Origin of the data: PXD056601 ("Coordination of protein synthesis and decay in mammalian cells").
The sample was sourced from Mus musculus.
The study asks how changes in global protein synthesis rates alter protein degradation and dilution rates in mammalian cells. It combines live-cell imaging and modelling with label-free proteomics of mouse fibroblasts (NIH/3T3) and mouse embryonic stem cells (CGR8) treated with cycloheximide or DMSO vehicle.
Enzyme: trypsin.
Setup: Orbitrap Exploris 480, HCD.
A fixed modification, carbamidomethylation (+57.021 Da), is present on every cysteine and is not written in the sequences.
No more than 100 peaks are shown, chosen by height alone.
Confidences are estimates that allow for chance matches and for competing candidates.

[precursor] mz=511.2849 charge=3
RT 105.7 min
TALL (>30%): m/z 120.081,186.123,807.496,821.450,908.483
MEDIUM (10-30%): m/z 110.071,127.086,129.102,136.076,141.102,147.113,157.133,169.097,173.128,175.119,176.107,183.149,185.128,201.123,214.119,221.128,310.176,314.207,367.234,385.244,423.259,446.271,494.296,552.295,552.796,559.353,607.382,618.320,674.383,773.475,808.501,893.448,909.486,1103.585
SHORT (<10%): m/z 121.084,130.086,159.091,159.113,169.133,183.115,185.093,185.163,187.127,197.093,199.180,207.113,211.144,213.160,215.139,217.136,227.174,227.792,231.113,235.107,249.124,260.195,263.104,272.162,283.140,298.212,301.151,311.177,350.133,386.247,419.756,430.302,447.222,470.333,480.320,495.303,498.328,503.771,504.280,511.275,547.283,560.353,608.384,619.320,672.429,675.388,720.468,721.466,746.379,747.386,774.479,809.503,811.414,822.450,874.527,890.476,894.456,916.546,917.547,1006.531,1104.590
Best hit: IALMPLFQAEKDR
Certainty: 0.90
Modified residues: none
Calculated monoisotopic mass: 1530.8228 Da
Precursor error: +6.5 ppm
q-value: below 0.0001
Source protein: NADH dehydrogenase [ubiquinone] 1 alpha subcomplex subunit 13 (Ndufa13, Q9ERS2)
Residues: 69-81
Taxon: Mus musculus
Stretches of unproven order: I1-A2, E10-D12
Explained peaks: 175.119 = y1, 547.283 = y4, 618.320 = y5, 746.379 = y6, 893.448 = y7, 447.222 = y7++, 1006.531 = y8, 503.771 = y8++, 1103.585 = y9, 552.295 = y9++, 185.128 = b2, 298.212 = b3, 301.151 = y5-NH3++, 157.133 = a2, 120.081 = imm(F), 121.084 = imm(F) iso1, 552.796 = y9++ iso1, 619.320 = y5 iso1, 747.386 = y6 iso1, 894.456 = y7 iso1, 1104.590 = y9 iso1
Likely co-fragmented peptide: FTTLEGLLK/2 at m/z 511.30, with 147.113 = y1, 249.124 = b2, 260.195 = y2, 430.302 = y4, 672.429 = y6, 773.475 = y7, 874.527 = y8